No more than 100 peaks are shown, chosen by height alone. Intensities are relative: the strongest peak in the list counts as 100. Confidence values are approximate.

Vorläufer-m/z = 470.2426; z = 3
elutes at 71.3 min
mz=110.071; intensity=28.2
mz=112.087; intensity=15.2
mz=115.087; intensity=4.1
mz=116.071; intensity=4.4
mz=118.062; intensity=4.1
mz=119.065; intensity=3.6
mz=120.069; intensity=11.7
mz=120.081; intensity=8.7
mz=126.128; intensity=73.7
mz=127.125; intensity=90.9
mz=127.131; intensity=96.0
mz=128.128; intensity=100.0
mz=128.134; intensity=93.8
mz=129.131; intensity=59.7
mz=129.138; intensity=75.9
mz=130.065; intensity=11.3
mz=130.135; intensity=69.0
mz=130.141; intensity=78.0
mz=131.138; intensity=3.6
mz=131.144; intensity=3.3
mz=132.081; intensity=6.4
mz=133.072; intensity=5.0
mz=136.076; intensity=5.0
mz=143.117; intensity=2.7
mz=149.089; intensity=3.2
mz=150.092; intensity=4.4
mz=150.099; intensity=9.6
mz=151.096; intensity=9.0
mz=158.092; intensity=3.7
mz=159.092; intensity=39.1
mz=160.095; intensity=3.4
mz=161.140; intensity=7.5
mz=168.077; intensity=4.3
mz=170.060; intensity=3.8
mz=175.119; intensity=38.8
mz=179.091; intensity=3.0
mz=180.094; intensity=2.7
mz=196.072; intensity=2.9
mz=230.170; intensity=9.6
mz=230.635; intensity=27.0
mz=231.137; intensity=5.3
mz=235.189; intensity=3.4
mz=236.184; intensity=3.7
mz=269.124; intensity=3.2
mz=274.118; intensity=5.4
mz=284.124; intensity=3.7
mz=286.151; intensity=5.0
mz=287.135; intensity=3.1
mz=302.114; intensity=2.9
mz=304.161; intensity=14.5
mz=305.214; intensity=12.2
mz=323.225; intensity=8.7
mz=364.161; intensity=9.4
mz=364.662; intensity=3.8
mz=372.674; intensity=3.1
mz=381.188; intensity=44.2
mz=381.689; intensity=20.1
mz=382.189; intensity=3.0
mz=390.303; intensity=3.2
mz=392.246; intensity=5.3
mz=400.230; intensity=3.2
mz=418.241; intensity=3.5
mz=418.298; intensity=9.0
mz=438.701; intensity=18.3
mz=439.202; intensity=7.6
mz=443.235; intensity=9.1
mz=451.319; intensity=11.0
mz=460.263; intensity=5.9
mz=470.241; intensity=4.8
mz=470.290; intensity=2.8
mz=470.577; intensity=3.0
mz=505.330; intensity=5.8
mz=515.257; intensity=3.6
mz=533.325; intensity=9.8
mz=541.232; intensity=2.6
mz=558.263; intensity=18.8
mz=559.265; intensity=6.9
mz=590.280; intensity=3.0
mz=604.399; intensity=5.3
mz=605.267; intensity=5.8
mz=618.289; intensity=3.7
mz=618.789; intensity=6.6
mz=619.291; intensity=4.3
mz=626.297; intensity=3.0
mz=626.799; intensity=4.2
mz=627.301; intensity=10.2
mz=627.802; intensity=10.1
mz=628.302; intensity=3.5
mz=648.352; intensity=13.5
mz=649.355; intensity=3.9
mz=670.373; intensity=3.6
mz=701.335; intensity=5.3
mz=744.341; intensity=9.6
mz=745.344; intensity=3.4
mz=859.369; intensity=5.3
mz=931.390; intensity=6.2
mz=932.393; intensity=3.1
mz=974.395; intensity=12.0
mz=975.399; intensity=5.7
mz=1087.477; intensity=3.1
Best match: [TMTpro]-LDDWDRER
Probability correct: 99%
Also possible: -
PTMs: a TMTpro tag on the N-terminus
Chemical formula: C54[13C]7H94N16[15N]2O20
Calculated mass: 1407.7067 Da
Cleavages seen: 6 of 7
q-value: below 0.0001
From protein: YLP motif-containing protein 1 (YLPM1, P49750)
Organism: Homo sapiens
Precursor neutral mass: 1407.706 Da
Order not fixed by the main ion series: W4-D5
Annotation: [(112.087, "immonium R-NH3"), (126.128, "reporter"), (127.125, "reporter"), (127.131, "reporter"), (128.128, "reporter"), (128.134, "reporter"), (129.131, "reporter"), (129.138, "reporter"), (130.135, "reporter"), (130.141, "reporter"), (131.138, "reporter"), (131.144, "reporter"), (158.092, "y1-NH3"), (159.092, "immonium W"), (160.095, "immonium W iso1"), (175.119, "y1"), (230.635, "y3^2"), (231.137, "y3^2 iso1"), (274.118, "internal DW-CO"), (286.151, "y2-H2O"), (287.135, "y2-NH3"), (302.114, "internal DW"), (304.161, "y2"), (305.214, "intact tag"), (372.674, "y5-NH3^2"), (381.188, "y5^2"), (381.689, "y5^2 iso1"), (382.189, "y5^2 iso2"), (390.303, "a1"), (418.298, "b1"), (438.701, "y6^2"), (439.202, "y6^2 iso1"), (443.235, "y3-NH3"), (460.263, "y3"), (470.241, "p^3"), (470.577, "p^3 iso1"), (505.330, "a2"), (533.325, "b2"), (558.263, "y4-NH3"), (559.265, "y4-NH3 iso1"), (648.352, "b3"), (649.355, "b3 iso1"), (744.341, "y5-NH3"), (745.344, "y5-NH3 iso1"), (859.369, "y6-NH3"), (974.395, "y7-NH3"), (975.399, "y7-NH3 iso1")]

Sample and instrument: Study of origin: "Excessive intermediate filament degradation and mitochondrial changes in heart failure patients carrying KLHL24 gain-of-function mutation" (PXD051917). Origin (species): Homo sapiens. Digestion: trypsin. Spectra from Orbitrap Exploris 480, fragmentation method HCD.